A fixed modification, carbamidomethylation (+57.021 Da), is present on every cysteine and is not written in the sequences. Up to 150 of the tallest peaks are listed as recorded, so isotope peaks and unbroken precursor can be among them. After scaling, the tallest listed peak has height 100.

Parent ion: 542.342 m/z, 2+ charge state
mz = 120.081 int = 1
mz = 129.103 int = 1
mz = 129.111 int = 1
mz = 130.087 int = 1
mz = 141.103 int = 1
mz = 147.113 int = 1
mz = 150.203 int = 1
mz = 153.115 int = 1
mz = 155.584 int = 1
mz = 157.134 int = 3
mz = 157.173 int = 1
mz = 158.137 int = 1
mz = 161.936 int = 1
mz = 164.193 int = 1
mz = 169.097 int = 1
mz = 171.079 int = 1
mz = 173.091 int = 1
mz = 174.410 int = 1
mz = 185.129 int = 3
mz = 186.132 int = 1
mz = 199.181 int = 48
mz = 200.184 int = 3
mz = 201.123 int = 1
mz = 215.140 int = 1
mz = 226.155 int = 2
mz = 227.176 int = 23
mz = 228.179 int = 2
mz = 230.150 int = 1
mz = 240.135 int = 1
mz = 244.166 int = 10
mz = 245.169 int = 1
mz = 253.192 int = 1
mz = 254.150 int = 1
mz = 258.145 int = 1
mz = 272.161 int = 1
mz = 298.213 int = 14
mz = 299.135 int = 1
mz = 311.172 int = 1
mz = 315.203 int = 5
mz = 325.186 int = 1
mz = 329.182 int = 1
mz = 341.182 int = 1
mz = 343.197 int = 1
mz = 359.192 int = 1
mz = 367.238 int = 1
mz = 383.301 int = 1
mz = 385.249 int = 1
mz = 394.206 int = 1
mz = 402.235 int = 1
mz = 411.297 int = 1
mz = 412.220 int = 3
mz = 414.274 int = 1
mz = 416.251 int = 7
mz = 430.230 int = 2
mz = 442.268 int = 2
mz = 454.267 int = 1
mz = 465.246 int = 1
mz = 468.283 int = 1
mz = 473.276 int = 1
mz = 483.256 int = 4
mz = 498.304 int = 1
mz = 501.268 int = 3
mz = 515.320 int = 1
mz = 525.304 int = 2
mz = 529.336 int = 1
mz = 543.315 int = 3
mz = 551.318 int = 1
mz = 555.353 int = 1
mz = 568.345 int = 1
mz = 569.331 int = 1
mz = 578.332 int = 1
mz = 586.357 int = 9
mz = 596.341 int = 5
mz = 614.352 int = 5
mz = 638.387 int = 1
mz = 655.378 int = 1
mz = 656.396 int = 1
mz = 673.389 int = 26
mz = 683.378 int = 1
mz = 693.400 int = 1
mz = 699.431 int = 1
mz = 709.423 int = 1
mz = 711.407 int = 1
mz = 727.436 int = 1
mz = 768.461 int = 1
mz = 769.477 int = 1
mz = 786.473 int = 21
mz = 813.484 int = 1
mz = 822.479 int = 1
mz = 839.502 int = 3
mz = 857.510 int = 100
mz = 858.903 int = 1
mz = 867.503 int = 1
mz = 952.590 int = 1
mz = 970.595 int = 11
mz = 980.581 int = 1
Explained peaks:
mz,ion
147.113,y1
244.166,y2
315.203,y3
416.251,y4
529.336,y5
586.357,y6
673.389,y7
786.473,y8
857.510,y9
970.595,y10
227.176,b2
298.213,b3
411.297,b4
555.353,b6
769.477,b8
129.103,y1-18
130.087,y1-17
226.155,y2-18
568.345,y6-18
569.331,y6-17
655.378,y7-18
768.461,y8-18
839.502,y9-18
952.590,y10-18
199.181,a2
383.301,a4
141.103,internal AP-28
157.134,internal IA-28
169.097,internal AP
173.091,internal TA
185.129,internal IA
201.123,internal LS
215.140,internal IT
240.135,internal LSG-18
254.150,internal ALS-18
258.145,internal LSG
272.161,internal ALS
329.182,internal ALSG
343.197,internal GITA
359.192,internal SGIT
158.137,internal IA-28 M+1
186.132,internal IA M+1
200.184,a2 M+1
228.179,b2 M+1
245.169,y2 M+1
Shortlist:
1) IIALSGITAPK	secure, 99%
Bonds covered: 10 of 10
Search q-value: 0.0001
Order not shown by the fragments: none

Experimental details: The study covers Spodoptera frugiperda and Trichoplusia ni. Sample details: strain: High Five; material: cells; extract: tryptic peptides, high pH reversed-phase prefractionated; method: MaxQuant Andromeda peak list, HCD FTMS. Peptides were generated by digestion with trypsin. The software merged each recognised isotope cluster into one peak at charge 1.